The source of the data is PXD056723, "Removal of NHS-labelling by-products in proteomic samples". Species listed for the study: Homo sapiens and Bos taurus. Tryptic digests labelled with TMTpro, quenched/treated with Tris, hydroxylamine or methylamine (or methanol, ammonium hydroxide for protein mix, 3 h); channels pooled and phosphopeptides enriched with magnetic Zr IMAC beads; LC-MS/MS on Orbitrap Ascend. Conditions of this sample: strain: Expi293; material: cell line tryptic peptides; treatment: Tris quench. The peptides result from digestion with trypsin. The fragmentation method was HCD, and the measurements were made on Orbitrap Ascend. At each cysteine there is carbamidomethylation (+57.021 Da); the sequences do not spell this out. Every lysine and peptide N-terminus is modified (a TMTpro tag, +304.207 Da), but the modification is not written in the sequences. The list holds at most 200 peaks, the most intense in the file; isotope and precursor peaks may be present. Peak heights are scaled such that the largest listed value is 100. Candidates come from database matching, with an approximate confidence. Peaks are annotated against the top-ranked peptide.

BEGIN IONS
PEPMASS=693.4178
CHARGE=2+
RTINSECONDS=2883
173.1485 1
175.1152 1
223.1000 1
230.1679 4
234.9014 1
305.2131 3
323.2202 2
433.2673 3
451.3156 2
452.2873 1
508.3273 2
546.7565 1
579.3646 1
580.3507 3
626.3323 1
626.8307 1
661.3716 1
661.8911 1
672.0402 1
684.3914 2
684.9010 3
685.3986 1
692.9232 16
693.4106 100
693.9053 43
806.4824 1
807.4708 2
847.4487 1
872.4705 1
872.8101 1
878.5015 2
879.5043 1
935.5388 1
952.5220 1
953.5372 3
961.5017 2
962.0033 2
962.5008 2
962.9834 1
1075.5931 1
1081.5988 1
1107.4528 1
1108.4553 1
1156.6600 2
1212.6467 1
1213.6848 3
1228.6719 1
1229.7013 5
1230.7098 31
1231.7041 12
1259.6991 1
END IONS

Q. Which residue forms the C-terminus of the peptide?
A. K, lysine.

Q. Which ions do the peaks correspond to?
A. 451.32 (y(1)) | 433.27 (b(1)) | 580.35 (b(2)) | 807.47 (b(4)) | 878.50 (b(5)) | 935.54 (b(6)) | 684.90 (p-NH3(2+)) | 305.21 (whole tag) | 685.40 (p-NH3(2+) iso1) | 879.50 (b(5) iso1)

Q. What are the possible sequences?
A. QFLNAGK
Confidence in the match: 95%
Competing matches: -

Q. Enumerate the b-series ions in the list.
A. b1, b2, b4, b5 and b6.

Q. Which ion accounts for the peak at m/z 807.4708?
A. m/z 807.4708 is labelled b(4), which refers to the first 4 residues (QFLN), charge 1+.